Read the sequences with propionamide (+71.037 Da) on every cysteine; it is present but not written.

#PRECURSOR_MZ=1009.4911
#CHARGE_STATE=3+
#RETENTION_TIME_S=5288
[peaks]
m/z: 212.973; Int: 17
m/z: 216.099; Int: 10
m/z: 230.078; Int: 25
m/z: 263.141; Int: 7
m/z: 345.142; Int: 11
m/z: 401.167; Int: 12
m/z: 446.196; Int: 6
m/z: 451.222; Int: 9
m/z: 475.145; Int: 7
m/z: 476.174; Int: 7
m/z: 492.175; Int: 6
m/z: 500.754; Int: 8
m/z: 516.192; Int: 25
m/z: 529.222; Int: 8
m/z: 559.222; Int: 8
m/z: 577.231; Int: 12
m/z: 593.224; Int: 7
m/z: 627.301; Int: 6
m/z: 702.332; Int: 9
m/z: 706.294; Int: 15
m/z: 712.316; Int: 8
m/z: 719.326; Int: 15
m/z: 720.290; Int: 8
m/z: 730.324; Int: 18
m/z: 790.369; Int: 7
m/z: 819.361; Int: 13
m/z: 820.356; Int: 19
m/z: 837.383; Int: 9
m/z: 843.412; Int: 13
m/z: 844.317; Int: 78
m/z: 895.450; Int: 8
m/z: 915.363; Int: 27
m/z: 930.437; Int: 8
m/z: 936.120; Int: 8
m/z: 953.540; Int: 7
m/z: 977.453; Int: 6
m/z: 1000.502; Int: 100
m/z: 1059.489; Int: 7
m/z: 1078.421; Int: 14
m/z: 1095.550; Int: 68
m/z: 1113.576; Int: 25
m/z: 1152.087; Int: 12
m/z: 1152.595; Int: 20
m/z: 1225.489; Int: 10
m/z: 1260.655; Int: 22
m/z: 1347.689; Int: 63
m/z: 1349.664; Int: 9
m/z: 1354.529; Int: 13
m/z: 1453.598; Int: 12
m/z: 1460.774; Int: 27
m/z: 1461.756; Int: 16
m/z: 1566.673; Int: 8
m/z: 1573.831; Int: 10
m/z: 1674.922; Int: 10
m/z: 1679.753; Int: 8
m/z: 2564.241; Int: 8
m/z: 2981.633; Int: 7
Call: MTENTFIPTSDDTLISFLPLAHMFER
Match confidence: 0.99
Modified residues: none; Elemental formula: C136H208N32O42S2; Theoretical neutral mass: 3025.4565 Da; Error: -1.7 ppm; Cleavages seen: 14 of 25; From protein: Long-chain-fatty-acid--CoA ligase (ACSL1, A0AAA9TPD6); Species: Bos taurus; Neutral mass: 3025.451 Da
Assignments: 216.10 internal-NT; 345.14 internal-TEN; 401.17 internal-PTSD; 451.22 y3; 476.17 b4; 500.75 y8^2+; 516.19 internal-PTSDD; 559.22 b5-H2O; 577.23 b5; 706.29 b6-H2O; 719.33 y5; 790.37 y6; 819.36 b7-H2O; 820.36 b7-NH3; 837.38 b7; 1000.50 y8; 1095.55 y19^2+; 1113.58 y9; 1152.09 y20^2+; 1152.60 y20^2+ M+1; 1260.66 y10; 1347.69 y11; 1453.60 b13; 1460.77 y12; 1566.67 b14; 1573.83 y13; 1674.92 y14; 1679.75 b15

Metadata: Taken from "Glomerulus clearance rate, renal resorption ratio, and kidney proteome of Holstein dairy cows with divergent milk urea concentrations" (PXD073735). The sample originates from Bos taurus. The study asks why Holstein dairy cows with high milk urea concentrations have lower renal clearance of urea, uric acid and creatinine. It compares renal clearance and the kidney cortex and medulla proteome of 9 high-milk-urea cows with 9 low-milk-urea cows kept on the same diet. Proteins were subjected to digestion with trypsin. The mass spectrometer used for acquisition was Q Exactive HF.